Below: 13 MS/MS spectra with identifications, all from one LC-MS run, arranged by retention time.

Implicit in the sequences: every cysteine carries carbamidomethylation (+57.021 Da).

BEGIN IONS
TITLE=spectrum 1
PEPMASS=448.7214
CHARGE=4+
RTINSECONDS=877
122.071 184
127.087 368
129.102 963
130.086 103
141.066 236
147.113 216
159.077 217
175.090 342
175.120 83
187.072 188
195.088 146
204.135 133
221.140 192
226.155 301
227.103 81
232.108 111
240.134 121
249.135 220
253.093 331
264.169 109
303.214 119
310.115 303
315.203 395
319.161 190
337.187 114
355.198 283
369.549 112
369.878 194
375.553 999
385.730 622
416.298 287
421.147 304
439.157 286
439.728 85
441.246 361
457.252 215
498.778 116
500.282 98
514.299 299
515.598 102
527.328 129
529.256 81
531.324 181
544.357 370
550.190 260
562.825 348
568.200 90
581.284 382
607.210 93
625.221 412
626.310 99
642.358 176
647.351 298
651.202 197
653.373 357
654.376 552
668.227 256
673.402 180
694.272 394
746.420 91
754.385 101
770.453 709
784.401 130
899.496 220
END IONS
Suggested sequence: [Carbamyl]-GEEGHDPKEPEQLRK, 0.99
Mods: carbamylation on the N-terminus
Molecular formula: C74H118N24O28
Explained intensity: 45%
Residues whose order the peaks leave open: G1-D6
Interpreted peaks: 147.113 is y1, 303.214 is y2, 416.298 is y3, 544.357 is y4, 673.402 is y5, 770.453 is y6, 385.730 is y6²⁺, 899.496 is y7, 514.299 is y8²⁺, 562.825 is y9²⁺, 375.553 is y9³⁺, 668.227 is b6, 129.102 is y1-H2O, 130.086 is y1-NH3, 527.328 is y4-NH3, 264.169 is y4-NH3²⁺, 441.246 is y7-H2O²⁺, 310.115 is int. GHD, 337.187 is int. PKE-H2O, 355.198 is int. PKE, 439.157 is int. EGHD

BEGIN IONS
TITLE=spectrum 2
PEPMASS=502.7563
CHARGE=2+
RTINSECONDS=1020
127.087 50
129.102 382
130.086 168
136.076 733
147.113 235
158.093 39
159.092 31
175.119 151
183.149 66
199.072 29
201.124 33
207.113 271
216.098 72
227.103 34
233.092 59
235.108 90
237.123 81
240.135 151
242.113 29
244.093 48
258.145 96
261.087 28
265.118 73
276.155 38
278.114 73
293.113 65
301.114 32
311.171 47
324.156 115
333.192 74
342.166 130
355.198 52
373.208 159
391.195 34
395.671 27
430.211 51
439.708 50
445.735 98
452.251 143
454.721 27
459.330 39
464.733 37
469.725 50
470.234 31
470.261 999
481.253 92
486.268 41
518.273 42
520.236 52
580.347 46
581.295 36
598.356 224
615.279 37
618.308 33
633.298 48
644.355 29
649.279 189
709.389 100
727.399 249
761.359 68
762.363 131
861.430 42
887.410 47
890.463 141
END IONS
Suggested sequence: [Carbamyl]-AYEKPPEK, 0.99
Mods: carbamylation on the N-terminus
Molecular formula: C45H69N11O15
Explained intensity: 61%
Residues whose order the peaks leave open: none
Interpreted peaks: 147.113 is y1, 276.155 is y2, 373.208 is y3, 470.261 is y4, 598.356 is y5, 727.399 is y6, 890.463 is y7, 445.735 is y7²⁺, 278.114 is b2, 129.102 is y1-H2O, 130.086 is y1-NH3, 258.145 is y2-H2O, 355.198 is y3-H2O, 452.251 is y4-H2O, 580.347 is y5-H2O, 709.389 is y6-H2O, 615.279 is b5-NH3, 227.103 is int. PE, 265.118 is int. YE-CO, 293.113 is int. YE, 324.156 is int. PPE, 136.076 is imm(Y)

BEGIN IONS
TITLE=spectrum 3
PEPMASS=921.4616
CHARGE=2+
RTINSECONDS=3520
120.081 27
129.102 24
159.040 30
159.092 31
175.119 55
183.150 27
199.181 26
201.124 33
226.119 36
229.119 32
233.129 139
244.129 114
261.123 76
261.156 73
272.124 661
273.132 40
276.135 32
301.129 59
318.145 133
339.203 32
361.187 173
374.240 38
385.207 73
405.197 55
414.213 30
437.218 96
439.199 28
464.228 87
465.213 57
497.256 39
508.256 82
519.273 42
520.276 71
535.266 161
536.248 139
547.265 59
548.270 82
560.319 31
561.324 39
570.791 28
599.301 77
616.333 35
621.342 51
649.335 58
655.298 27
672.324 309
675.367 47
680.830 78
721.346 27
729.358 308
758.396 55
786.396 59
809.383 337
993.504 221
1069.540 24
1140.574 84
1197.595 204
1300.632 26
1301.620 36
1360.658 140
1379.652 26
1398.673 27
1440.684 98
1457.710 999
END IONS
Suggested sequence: [Carbamyl]-DLLPYGFAIHHAGMTR, 0.99
Mods: carbamylation on the N-terminus
Molecular formula: C83H124N24O22S
Explained intensity: 75%
Residues whose order the peaks leave open: A8-I9, G13-T15
Interpreted peaks: 175.119 is y1, 464.228 is y4, 535.266 is y5, 672.324 is y6, 809.383 is y7, 993.504 is y9, 497.256 is y9²⁺, 1140.574 is y10, 570.791 is y10²⁺, 1197.595 is y11, 599.301 is y11²⁺, 1360.658 is y12, 680.830 is y12²⁺, 1457.710 is y13, 729.358 is y13²⁺, 159.040 is b1, 272.124 is b2, 385.207 is b3, 655.298 is y6-NH3, 1440.684 is y13-NH3, 244.129 is a2, 233.129 is int. PY-CO, 261.123 is int. PY, 276.135 is int. GFA, 318.145 is int. PYG, 439.199 is int. YGFA, 465.213 is int. PYGF, 536.248 is int. PYGFA, 649.335 is int. PYGFAI, 120.081 is imm(F)

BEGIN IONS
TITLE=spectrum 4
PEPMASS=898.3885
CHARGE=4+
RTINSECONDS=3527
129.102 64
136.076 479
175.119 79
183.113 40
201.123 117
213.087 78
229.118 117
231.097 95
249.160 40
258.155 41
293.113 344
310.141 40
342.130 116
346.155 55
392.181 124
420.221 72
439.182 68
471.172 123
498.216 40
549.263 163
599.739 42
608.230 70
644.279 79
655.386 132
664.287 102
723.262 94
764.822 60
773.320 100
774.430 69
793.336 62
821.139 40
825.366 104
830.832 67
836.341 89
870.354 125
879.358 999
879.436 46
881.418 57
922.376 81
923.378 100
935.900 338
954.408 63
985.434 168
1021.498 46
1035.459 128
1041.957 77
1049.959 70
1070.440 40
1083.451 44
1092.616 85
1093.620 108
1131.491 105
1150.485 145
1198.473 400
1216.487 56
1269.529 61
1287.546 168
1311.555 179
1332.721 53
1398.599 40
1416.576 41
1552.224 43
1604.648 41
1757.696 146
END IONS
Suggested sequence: EPTEEKEEEDIYEVLPDEEHDLEEDESGTR, 0.98
Mods: none
Molecular formula: C149H224N36O67
Explained intensity: 82%
Residues whose order the peaks leave open: E1-D10, S27-T29
Interpreted peaks: 175.119 is y1, 420.221 is y4, 549.263 is y5, 664.287 is y6, 793.336 is y7, 922.376 is y8, 1035.459 is y9, 1150.485 is y10, 1287.546 is y11, 644.279 is y11²⁺, 1416.576 is y12, 773.320 is y13²⁺, 830.832 is y14²⁺, 1757.696 is y15, 879.358 is y15²⁺, 935.900 is y16²⁺, 985.434 is y17²⁺, 1049.959 is y18²⁺, 1131.491 is y19²⁺, 1216.487 is b10, 258.155 is y2-H2O, 1269.529 is y11-H2O, 870.354 is y15-H2O²⁺, 310.141 is b3-H2O, 439.182 is b4-H2O, 825.366 is b7-H2O, 954.408 is b8-H2O, 1083.451 is b9-H2O, 1198.473 is b10-H2O, 599.739 is b10-H2O²⁺, 1311.555 is b11-H2O, 1604.648 is b13-NH3, 201.123 is int. DI-CO, 213.087 is int. PD, 229.118 is int. DI, 231.097 is int. TE, 293.113 is int. YE, 342.130 is int. PDE, 392.181 is int. DIY, 471.172 is int. PDEE, 608.230 is int. PDEEH, 723.262 is int. PDEEHD, 136.076 is imm(Y)

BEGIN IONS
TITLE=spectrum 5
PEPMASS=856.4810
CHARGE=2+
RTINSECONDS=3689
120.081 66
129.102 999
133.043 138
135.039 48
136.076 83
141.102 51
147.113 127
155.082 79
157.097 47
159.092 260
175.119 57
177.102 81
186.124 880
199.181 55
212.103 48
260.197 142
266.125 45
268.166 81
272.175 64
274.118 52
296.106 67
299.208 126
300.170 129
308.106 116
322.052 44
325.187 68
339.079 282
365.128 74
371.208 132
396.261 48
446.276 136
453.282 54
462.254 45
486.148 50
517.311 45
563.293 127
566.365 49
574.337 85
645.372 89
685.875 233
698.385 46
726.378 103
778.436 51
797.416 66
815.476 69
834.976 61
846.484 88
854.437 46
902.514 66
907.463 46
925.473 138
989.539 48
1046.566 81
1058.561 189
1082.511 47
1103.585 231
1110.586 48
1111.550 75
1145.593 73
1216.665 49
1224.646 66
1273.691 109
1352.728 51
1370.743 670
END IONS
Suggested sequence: [Carbamyl]-LGKPGLGGSSGLAGAWLK, 0.99
Mods: carbamylation on the N-terminus
Molecular formula: C77H126N22O22
Explained intensity: 64%
Residues whose order the peaks leave open: G2-K3, G11-L12
Interpreted peaks: 147.113 is y1, 260.197 is y2, 446.276 is y3, 517.311 is y4, 574.337 is y5, 645.372 is y6, 815.476 is y8, 902.514 is y9, 989.539 is y10, 1046.566 is y11, 1103.585 is y12, 1216.665 is y13, 1273.691 is y14, 1370.743 is y15, 685.875 is y15²⁺, 778.436 is y17²⁺, 157.097 is b1, 1352.728 is y15-H2O, 325.187 is b3-NH3, 129.102 is a1, 186.124 is a2, 155.082 is int. PG, 268.166 is int. PGL, 272.175 is int. WL-CO, 300.170 is int. WL, 371.208 is int. AWL, 396.261 is int. KPGL, 159.092 is imm(W)

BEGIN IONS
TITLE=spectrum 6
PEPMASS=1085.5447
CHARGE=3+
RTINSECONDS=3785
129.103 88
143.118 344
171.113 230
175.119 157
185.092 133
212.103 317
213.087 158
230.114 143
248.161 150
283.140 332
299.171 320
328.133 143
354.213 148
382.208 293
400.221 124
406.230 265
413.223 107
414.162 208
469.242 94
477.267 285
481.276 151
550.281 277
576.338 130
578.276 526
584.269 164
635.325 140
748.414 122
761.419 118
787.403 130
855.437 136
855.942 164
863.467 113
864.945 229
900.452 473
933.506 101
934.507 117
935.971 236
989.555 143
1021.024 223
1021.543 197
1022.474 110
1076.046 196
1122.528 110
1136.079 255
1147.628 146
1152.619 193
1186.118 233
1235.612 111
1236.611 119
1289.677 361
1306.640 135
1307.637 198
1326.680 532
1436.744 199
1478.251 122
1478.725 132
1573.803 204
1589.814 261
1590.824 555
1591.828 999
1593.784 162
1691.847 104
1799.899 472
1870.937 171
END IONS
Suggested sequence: GIQTSDPNAVVMGLAPEHFHYQILNQAFR with an M+1 precursor, 0.90
Mods: none
Molecular formula: C146H221N41O42S
Explained intensity: 50%
Residues whose order the peaks leave open: G1-I2, S5-D6, P7-V10, V11-M12, G13-L14, P16-E17, Q22-I23, N25-F28
Interpreted peaks: 175.119 is y1, 635.325 is y5, 748.414 is y6, 989.555 is y8, 1152.619 is y9, 1289.677 is y10, 1436.744 is y11, 1573.803 is y12, 787.403 is y12²⁺, 1799.899 is y14, 900.452 is y14²⁺, 1870.937 is y15, 935.971 is y15²⁺, 1021.024 is y17²⁺, 1136.079 is y19²⁺, 1326.680 is y23²⁺, 171.113 is b2, 299.171 is b3, 400.221 is b4, 382.208 is b4-H2O, 469.242 is b5-H2O, 584.269 is b6-H2O, 143.118 is a2, 185.092 is int. DP-CO, 212.103 is int. PN, 213.087 is int. DP, 230.114 is int. QT, 283.140 is int. PNA, 414.162 is int. SDPN, 481.276 is int. PNAVV

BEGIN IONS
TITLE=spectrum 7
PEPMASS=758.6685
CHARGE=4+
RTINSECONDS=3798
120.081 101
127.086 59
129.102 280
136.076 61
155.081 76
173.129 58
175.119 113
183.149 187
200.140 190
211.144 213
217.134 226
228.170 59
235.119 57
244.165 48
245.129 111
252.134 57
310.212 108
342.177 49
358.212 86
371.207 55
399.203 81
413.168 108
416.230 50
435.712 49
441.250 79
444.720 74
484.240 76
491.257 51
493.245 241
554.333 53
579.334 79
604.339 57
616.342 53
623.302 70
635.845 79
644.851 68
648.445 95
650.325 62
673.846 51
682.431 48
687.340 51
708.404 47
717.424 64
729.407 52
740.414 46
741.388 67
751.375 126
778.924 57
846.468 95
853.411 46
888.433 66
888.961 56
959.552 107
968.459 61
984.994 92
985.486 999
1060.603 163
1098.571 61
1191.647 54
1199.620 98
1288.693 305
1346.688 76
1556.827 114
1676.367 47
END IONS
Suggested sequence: [Carbamyl]-KPFPLVKPLPGEEPLFTIPHTQEAFR, 0.90
Mods: carbamylation on the N-terminus
Molecular formula: C144H219N35O37
Explained intensity: 65%
Residues whose order the peaks leave open: K1-F3, P4-L9, P10-E13, P14-L15, Q22-F25
Interpreted peaks: 175.119 is y1, 650.325 is y5, 751.375 is y6, 888.433 is y7, 444.720 is y7²⁺, 985.486 is y8, 493.245 is y8²⁺, 1098.571 is y9, 1199.620 is y10, 1346.688 is y11, 673.846 is y11²⁺, 1556.827 is y13, 984.994 is y17²⁺, 416.230 is b3, 435.712 is y7-H2O²⁺, 968.459 is y8-NH3, 484.240 is y8-H2O²⁺, 252.134 is b2-NH3, 399.203 is b3-NH3, 708.404 is b6-NH3, 729.407 is b13-H2O²⁺, 127.086 is int. PG-CO, 155.081 is int. PG, 183.149 is int. PL-CO, 211.144 is int. PL, 217.134 is int. PF-CO, 228.170 is int. VK, 235.119 is int. PH, 245.129 is int. PF, 310.212 is int. PLV, 358.212 is int. FPL, 413.168 is int. PGEE, 554.333 is int. PFPLV, 623.302 is int. PLPGEE, 648.445 is int. PLVKPL, 682.431 is int. PFPLVK, 120.081 is imm(F)

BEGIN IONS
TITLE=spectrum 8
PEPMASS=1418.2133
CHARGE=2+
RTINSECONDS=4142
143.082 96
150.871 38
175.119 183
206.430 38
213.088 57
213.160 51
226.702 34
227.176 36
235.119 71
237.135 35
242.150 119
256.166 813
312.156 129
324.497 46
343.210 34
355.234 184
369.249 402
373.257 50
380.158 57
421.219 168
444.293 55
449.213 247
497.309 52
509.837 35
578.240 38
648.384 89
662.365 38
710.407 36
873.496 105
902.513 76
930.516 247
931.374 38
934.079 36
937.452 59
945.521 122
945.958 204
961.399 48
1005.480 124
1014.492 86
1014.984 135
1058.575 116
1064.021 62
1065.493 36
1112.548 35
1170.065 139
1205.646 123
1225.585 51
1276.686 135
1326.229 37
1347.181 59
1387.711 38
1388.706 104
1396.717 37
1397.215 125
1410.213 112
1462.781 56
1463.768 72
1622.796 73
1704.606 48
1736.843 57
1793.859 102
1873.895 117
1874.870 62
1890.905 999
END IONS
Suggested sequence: [Carbamyl]-VILQPDVHPGNCWAFQGPQGFAVVR, 0.99
Mods: carbamylation on the N-terminus
Molecular formula: C129H191N37O34S
Explained intensity: 77%
Residues whose order the peaks leave open: P5-D6, C12-W13, P18-Q19, G20-F21
Interpreted peaks: 175.119 is y1, 373.257 is y3, 444.293 is y4, 648.384 is y6, 873.496 is y8, 930.516 is y9, 1058.575 is y10, 1205.646 is y11, 1276.686 is y12, 1622.796 is y14, 1736.843 is y15, 1793.859 is y16, 1890.905 is y17, 945.958 is y17²⁺, 1014.492 is y18²⁺, 1064.021 is y19²⁺, 1170.065 is y21²⁺, 1347.181 is y24²⁺, 143.082 is b1, 256.166 is b2, 369.249 is b3, 497.309 is b4, 945.521 is b8, 1873.895 is y17-NH3, 937.452 is y17-NH3²⁺, 1225.585 is y22-NH3²⁺, 213.088 is int. PD, 227.176 is int. IL, 235.119 is int. HP, 237.135 is int. VH, 242.150 is int. LQ, 312.156 is int. PDV, 355.234 is int. ILQ, 449.213 is int. PDVH, 1014.984 is y18²⁺ M+1

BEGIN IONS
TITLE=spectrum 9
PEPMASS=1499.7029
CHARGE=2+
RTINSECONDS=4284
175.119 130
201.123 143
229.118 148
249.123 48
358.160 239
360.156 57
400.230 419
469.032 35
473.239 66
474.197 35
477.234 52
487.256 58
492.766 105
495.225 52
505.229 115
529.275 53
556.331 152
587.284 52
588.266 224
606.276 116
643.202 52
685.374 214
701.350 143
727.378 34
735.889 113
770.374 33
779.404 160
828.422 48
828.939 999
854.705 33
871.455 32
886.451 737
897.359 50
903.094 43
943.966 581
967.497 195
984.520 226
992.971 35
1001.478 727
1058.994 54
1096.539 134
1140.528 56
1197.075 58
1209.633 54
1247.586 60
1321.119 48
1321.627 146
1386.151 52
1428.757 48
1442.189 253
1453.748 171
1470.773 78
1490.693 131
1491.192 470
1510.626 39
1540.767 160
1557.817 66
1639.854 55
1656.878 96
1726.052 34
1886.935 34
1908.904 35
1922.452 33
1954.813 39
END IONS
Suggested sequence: DLEFTIYDDDDVSPFLEGLEERPQR, 0.99
Mods: none
Molecular formula: C132H196N32O48
Explained intensity: 89%
Residues whose order the peaks leave open: P14-E17, G18-E20, P23-Q24
Interpreted peaks: 175.119 is y1, 400.230 is y3, 556.331 is y4, 685.374 is y5, 984.520 is y8, 1470.773 is y12, 735.889 is y12²⁺, 1557.817 is y13, 779.404 is y13²⁺, 1656.878 is y14, 828.939 is y14²⁺, 886.451 is y15²⁺, 1886.935 is y16, 943.966 is y16²⁺, 1001.478 is y17²⁺, 1058.994 is y18²⁺, 1140.528 is y19²⁺, 1197.075 is y20²⁺, 1247.586 is y21²⁺, 1321.119 is y22²⁺, 1442.189 is y24²⁺, 229.118 is b2, 358.160 is b3, 505.229 is b4, 606.276 is b5, 967.497 is y8-NH3, 1096.539 is y9-NH3, 1209.633 is y10-NH3, 1453.748 is y12-NH3, 727.378 is y12-NH3²⁺, 1540.767 is y13-NH3, 1639.854 is y14-NH3, 992.971 is y17-NH3²⁺, 588.266 is b5-H2O, 701.350 is b6-H2O, 1510.626 is b13-H2O, 201.123 is a2, 477.234 is a4, 1490.693 is prec-H2O²⁺, 1491.192 is prec-NH3²⁺, 249.123 is int. FT, 487.256 is int. PFLE, 1321.627 is y22²⁺ M+1

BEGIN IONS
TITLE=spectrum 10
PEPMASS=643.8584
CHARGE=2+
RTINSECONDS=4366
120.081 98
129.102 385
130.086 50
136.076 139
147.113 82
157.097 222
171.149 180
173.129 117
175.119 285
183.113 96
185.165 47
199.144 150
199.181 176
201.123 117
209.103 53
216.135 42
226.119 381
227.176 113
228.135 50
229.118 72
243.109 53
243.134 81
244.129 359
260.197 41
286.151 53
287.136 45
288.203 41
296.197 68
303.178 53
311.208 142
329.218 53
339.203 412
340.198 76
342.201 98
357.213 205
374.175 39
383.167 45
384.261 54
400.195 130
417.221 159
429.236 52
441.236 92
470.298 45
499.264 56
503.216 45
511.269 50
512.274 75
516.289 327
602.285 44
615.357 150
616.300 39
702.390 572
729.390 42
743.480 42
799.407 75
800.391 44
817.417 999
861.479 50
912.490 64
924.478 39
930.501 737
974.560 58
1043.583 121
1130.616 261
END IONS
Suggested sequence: [Carbamyl]-LSLLDSVVNQR, 0.99
Mods: carbamylation on the N-terminus
Molecular formula: C54H95N17O19
Explained intensity: 81%
Residues whose order the peaks leave open: none
Interpreted peaks: 175.119 is y1, 303.178 is y2, 417.221 is y3, 516.289 is y4, 615.357 is y5, 702.390 is y6, 817.417 is y7, 930.501 is y8, 1043.583 is y9, 1130.616 is y10, 157.097 is b1, 244.129 is b2, 357.213 is b3, 470.298 is b4, 286.151 is y2-NH3, 400.195 is y3-NH3, 499.264 is y4-NH3, 799.407 is y7-H2O, 800.391 is y7-NH3, 912.490 is y8-H2O, 226.119 is b2-H2O, 339.203 is b3-H2O, 129.102 is a1, 216.135 is a2, 329.218 is a3, 171.149 is int. VV-CO, 173.129 is int. SL-CO, 183.113 is int. SL-H2O, 199.144 is int. VV, 199.181 is int. LL-CO, 201.123 is int. SL, 227.176 is int. LL, 229.118 is int. LD, 243.109 is int. NQ, 342.201 is int. LLD, 429.236 is int. SLLD

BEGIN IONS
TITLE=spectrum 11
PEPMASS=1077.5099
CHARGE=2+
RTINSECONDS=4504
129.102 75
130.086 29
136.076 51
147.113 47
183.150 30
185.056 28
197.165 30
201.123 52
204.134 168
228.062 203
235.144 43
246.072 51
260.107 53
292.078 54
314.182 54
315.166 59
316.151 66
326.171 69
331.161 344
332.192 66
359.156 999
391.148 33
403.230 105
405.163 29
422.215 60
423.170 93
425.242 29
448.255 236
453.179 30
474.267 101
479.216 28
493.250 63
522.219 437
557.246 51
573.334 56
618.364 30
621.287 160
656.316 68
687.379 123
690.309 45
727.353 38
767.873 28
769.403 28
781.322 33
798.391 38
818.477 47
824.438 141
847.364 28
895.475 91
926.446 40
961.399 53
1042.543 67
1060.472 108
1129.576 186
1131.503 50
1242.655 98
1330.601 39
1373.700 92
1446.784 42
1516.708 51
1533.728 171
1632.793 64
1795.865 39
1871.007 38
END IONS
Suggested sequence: [Carbamyl]-SDIYVCMISFAHNVAAQGK, 0.99
Mods: carbamylation on the N-terminus
Molecular formula: C93H144N26O29S2
Explained intensity: 76%
Residues whose order the peaks leave open: S1-D2
Interpreted peaks: 147.113 is y1, 204.134 is y2, 332.192 is y3, 403.230 is y4, 474.267 is y5, 573.334 is y6, 687.379 is y7, 824.438 is y8, 895.475 is y9, 1042.543 is y10, 1129.576 is y11, 1242.655 is y12, 1373.700 is y13, 1533.728 is y14, 1632.793 is y15, 1795.865 is y16, 246.072 is b2, 359.156 is b3, 522.219 is b4, 621.287 is b5, 781.322 is b6, 129.102 is y1-H2O, 130.086 is y1-NH3, 314.182 is y3-H2O, 315.166 is y3-NH3, 1516.708 is y14-NH3, 228.062 is b2-H2O, 331.161 is a3, 201.123 is int. IS, 260.107 is int. VC, 292.078 is int. CM, 391.148 is int. VCM, 405.163 is int. CMI, 422.215 is int. AHNV, 423.170 is int. YVC, 136.076 is imm(Y)

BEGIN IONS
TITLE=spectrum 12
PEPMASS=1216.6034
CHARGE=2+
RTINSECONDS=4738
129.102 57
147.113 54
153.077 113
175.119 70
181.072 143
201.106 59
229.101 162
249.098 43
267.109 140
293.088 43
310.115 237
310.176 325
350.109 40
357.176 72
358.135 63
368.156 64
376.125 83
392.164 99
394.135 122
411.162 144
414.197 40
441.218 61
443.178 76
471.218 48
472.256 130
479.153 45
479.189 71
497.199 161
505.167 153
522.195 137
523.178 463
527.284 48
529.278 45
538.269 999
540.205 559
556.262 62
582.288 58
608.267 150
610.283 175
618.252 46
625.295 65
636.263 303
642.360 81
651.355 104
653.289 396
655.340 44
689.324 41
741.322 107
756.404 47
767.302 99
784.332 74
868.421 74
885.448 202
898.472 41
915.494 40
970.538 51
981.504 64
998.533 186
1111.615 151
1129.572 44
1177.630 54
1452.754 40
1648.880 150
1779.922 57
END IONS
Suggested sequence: [Carbamyl]-HETEIMPVFQGLNELIPMYK, 0.99
Mods: carbamylation on the N-terminus
Molecular formula: C110H170N26O32S2
Explained intensity: 55%
Residues whose order the peaks leave open: P7-V8, F9-Q10, G11-L15
Interpreted peaks: 147.113 is y1, 310.176 is y2, 441.218 is y3, 538.269 is y4, 651.355 is y5, 1177.630 is y10, 1452.754 is y12, 1648.880 is y14, 1779.922 is y15, 181.072 is b1, 310.115 is b2, 411.162 is b3, 540.205 is b4, 653.289 is b5, 784.332 is b6, 129.102 is y1-H2O, 522.195 is b4-H2O, 153.077 is a1, 625.295 is a5, 201.106 is int. MP-CO, 229.101 is int. MP, 357.176 is int. LNE, 392.164 is int. PMY, 414.197 is int. GLNE, 472.256 is int. PVFQ, 529.278 is int. PVFQG, 642.360 is int. PVFQGL

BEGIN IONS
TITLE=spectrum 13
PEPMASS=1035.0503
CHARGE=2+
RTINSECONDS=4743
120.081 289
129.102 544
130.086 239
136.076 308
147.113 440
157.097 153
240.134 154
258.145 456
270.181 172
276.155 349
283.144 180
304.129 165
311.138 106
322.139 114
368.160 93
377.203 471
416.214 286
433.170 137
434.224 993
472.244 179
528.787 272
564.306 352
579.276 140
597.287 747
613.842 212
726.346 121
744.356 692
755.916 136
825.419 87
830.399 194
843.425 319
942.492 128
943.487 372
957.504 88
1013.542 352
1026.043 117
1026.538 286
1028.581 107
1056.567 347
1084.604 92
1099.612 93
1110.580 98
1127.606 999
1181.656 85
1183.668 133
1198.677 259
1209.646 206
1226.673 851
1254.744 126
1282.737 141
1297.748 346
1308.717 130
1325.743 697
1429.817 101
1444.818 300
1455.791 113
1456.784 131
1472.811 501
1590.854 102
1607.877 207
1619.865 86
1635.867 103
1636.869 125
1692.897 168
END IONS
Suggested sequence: [Carbamyl]-IISSDRDLLAVVFYGTEK, 0.99
Mods: carbamylation on the N-terminus
Molecular formula: C93H149N23O30
Explained intensity: 89%
Residues whose order the peaks leave open: S3-D5, R6-D7
Interpreted peaks: 147.113 is y1, 276.155 is y2, 377.203 is y3, 434.224 is y4, 597.287 is y5, 744.356 is y6, 843.425 is y7, 942.492 is y8, 755.916 is y13²⁺, 157.097 is b1, 270.181 is b2, 830.399 is b7, 943.487 is b8, 1056.567 is b9, 528.787 is b9²⁺, 1127.606 is b10, 564.306 is b10²⁺, 1226.673 is b11, 613.842 is b11²⁺, 1325.743 is b12, 1472.811 is b13, 1635.867 is b14, 1692.897 is b15, 130.086 is y1-NH3, 258.145 is y2-H2O, 416.214 is y4-H2O, 579.276 is y5-H2O, 726.346 is y6-H2O, 825.419 is y7-H2O, 1110.580 is b10-NH3, 1209.646 is b11-NH3, 1308.717 is b12-NH3, 1455.791 is b13-NH3, 129.102 is a1, 1099.612 is a10, 1198.677 is a11, 1297.748 is a12, 1444.818 is a13, 1607.877 is a14, 1026.043 is prec-H2O²⁺, 1026.538 is prec-NH3²⁺, 283.144 is int. FY-CO, 304.129 is int. YGT-H2O, 311.138 is int. FY, 322.139 is int. YGT, 368.160 is int. FYG, 120.081 is imm(F), 136.076 is imm(Y), 1456.784 is b13-NH3 M+1, 1636.869 is b14 M+1

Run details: The sample material stems from Homo sapiens. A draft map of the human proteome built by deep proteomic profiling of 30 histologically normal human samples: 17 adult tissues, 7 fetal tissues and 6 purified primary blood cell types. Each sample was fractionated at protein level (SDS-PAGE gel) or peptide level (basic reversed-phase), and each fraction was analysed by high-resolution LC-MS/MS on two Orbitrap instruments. Experimental condition: clinical group: histologically normal; time: adult; material: CD4+ T cells; extract: basic reversed-phase peptide fractionation; method: basic reversed-phase fractionation, LTQ Orbitrap Elite; fraction: 02. Proteins were cut into peptides with trypsin. Fragmentation method: HCD.